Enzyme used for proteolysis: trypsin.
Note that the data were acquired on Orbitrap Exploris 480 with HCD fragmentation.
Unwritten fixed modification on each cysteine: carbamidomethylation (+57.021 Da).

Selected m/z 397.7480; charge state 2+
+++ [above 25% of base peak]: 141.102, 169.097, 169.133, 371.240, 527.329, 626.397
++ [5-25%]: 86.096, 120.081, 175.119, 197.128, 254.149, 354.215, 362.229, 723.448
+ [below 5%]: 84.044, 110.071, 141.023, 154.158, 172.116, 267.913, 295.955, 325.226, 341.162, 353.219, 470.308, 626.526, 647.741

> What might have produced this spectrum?
APVGVPVR
Confidence: 99%
Not ruled out: none in contention

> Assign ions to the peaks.
y5 at 527.33, y6 at 626.40, a2 at 141.10, int(PV-CO) at 169.13, b2 at 169.10, y3 at 371.24, y1 at 175.12, int(PV) at 197.13, y7^2 at 362.23, y3-NH3 at 354.22, y7 at 723.45, int(PVG) at 254.15, y4 at 470.31, int(PVGV) at 353.22